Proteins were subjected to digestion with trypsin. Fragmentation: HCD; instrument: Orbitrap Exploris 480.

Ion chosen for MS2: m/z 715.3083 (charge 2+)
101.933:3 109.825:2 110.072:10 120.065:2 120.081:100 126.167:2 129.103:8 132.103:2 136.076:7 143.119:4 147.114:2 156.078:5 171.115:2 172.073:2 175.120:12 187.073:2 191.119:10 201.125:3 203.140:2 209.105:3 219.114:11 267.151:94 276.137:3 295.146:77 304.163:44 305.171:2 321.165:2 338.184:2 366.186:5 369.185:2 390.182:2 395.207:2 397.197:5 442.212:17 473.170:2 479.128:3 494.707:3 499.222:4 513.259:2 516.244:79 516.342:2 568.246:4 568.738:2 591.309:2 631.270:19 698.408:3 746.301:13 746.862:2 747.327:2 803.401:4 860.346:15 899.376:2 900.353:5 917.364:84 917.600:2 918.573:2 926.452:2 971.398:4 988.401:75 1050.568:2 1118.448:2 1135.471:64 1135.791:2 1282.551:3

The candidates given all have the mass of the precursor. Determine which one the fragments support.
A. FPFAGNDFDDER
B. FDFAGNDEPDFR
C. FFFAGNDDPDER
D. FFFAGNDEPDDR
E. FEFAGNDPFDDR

FFFAGNDDPDER (C). Ion matches (b and y): 3 for A, 2 for B, 15 for C, 13 for D and 2 for E.

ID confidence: secure, 99%
Peak annotations: F immonium at 120.081; int GN at 172.073; y1 at 175.120; int FA-CO at 191.119; int FA at 219.114; a2 at 267.151; int FAG at 276.137; b2 at 295.146; y2 at 304.163; int FFA at 366.186; int FAGN at 390.182; b3 at 442.212; y9++ at 494.707; y4-NH3 at 499.222; b4 at 513.259; y4 at 516.244; y10++ at 568.246; y5 at 631.270; y6 at 746.301; y7 at 860.346; y8 at 917.364; y9 at 988.401; y10-NH3 at 1118.448; y10 at 1135.471; y11 at 1282.551